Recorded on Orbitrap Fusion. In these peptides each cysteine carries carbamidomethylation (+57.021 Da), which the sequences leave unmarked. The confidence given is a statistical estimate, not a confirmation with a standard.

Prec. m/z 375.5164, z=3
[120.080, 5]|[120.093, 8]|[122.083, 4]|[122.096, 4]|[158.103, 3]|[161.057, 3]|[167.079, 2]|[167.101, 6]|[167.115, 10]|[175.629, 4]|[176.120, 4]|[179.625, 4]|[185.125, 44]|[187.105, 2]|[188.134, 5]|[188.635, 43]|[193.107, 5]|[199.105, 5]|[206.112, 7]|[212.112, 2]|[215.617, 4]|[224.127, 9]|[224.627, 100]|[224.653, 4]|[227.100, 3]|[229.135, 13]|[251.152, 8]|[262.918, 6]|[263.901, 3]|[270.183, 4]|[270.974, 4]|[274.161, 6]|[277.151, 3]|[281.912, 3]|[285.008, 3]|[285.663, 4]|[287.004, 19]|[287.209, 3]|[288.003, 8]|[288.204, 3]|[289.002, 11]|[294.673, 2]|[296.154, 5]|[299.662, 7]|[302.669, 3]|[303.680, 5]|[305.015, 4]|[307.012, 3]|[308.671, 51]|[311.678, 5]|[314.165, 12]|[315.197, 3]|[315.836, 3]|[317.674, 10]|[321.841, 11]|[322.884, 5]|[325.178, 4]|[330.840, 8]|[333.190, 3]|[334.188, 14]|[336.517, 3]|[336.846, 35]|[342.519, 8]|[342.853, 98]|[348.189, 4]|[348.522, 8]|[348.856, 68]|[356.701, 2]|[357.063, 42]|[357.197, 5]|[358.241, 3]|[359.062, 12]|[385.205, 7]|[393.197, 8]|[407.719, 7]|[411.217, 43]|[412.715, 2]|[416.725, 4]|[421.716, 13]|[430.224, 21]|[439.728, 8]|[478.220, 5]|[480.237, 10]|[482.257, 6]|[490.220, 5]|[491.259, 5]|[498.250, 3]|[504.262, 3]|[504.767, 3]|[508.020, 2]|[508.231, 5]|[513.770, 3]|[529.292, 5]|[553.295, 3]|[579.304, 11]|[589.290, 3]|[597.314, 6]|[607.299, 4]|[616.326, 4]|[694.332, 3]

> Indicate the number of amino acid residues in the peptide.
The peptide has 8 residues.

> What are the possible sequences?
R[Label:13C(6)15N(4)]R[Label:13C(6)15N(4)]DVS[Phospho]PER[Label:13C(6)15N(4)]
Match confidence: almost certain

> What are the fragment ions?
167.115 = b2++ | 185.125 = y1 | 199.105 = int. PE-CO | 206.112 = y3++ | 224.627 = b3++ | 227.100 = int. PE | 274.161 = b4++ | 296.154 = y2-H2O | 308.671 = b5-H3PO4++ | 314.165 = y2 | 342.853 = parent-H3PO4+++ | 357.197 = b6-H3PO4++ | 411.217 = y3 | 421.716 = b7-H3PO4++ | 480.237 = y4-H3PO4 | 579.304 = y5-H3PO4 | 694.332 = y6-H3PO4

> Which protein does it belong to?
Membrane-associated guanylate kinase, WW and PDZ domain-containing protein 1 (MAGI1, Q96QZ7), residues 1375 to 1382.

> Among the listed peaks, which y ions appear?
y1, y2 and y3.

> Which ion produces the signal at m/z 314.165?
That's y2 at m/z 314.165, in other words the last 2 residues (ER), charge 1+.

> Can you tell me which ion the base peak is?
The signal at m/z 224.627 corresponds to b3++, namely the first 3 residues (RRD), charge 2+.